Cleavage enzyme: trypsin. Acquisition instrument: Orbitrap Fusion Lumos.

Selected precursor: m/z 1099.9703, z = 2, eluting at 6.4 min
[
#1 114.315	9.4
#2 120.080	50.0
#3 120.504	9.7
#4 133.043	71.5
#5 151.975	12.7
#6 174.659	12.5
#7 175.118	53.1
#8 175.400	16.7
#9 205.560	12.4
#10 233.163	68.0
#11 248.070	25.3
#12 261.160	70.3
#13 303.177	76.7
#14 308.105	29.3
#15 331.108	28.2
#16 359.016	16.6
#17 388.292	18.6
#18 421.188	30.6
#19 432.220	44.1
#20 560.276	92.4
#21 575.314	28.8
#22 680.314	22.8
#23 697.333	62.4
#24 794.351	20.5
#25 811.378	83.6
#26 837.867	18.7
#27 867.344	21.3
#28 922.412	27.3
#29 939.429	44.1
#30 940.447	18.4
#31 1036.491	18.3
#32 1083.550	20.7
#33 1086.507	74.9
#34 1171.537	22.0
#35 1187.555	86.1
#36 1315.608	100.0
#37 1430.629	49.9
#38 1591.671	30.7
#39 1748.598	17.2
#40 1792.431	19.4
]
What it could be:
1. LFC(cam)STC(cam)DQTFQNHQEQR, probability 0.99
PTMs: carbamidomethylation on C3 and carbamidomethylation on C6 | Theoretical neutral mass: 2197.9269 Da | Precursor mass error: -0.4 ppm
Assignments:
175.118: y1
303.177: y2
432.220: y3
560.276: y4
697.333: y5
811.378: y6
939.429: y7
1086.507: y8
1187.555: y9
1315.608: y10
1430.629: y11
261.160: b2
421.188: b3
680.314: y5-NH3
794.351: y6-NH3
922.412: y7-NH3
233.163: a2
248.070: int. C(cam)S
308.105: int. FC(cam)
120.080: imm. F
133.043: imm. C(cam)